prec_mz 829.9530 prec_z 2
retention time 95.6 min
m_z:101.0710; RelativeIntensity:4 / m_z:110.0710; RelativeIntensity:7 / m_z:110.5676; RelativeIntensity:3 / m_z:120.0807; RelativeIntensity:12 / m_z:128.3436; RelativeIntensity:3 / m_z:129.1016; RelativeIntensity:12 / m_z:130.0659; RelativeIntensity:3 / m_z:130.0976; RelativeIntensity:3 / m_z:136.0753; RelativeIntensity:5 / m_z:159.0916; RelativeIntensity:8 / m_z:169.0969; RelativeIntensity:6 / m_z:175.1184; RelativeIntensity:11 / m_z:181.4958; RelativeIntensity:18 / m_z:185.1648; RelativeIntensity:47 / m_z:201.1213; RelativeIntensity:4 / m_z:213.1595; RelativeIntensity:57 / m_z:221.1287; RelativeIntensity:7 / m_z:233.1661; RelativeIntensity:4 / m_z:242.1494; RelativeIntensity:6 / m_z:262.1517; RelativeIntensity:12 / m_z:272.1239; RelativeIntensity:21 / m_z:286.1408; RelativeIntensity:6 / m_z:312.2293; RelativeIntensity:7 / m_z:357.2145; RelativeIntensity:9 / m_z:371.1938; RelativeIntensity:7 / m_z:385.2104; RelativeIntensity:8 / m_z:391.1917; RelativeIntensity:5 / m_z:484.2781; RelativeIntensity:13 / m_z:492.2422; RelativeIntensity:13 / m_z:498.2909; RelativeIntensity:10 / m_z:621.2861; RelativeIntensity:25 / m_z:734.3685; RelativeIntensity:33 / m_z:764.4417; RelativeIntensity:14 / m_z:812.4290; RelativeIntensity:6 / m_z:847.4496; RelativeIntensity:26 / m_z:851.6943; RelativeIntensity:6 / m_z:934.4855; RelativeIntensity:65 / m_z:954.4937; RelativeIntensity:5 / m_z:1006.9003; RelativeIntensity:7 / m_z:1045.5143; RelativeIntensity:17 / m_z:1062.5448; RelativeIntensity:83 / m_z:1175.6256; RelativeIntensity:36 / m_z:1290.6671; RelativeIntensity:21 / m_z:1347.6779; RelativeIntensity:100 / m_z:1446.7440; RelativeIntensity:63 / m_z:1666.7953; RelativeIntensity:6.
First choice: LVVGDIQSLLETESR
Posterior probability: 0.99
Competing matches: none close
Modifications: none
Molecular formula: C71H123N19O26
Intensity explained: 81%
Bonds covered: 13 of 14
Source protein: Glycine cleavage T-protein (Aminomethyl transferase) domain-containing protein (TGME49_237470, S8GDT8)
Species: Toxoplasma gondii
Precursor neutral mass: 1657.891 Da
Peak labels: y1 (175.1184), y2 (262.1517), y3 (391.1917), y4 (492.2422), y5 (621.2861), y6 (734.3685), y7 (847.4496), y8 (934.4855), y9 (1062.5448), y10 (1175.6256), y11 (1290.6671), y12 (1347.6779), y13 (1446.7440), b2 (213.1595), b3 (312.2293), b5 (484.2781), y9-NH3 (1045.5143), a2 (185.1648), IQ internal (242.1494), VGD internal (272.1239), GDI internal (286.1408), VVGD internal (371.1938), VGDI internal (385.2104), imm. Q (101.0710)

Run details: Species: Toxoplasma gondii ME49. Protein cleavage by trypsin. Data acquired on Orbitrap Eclipse.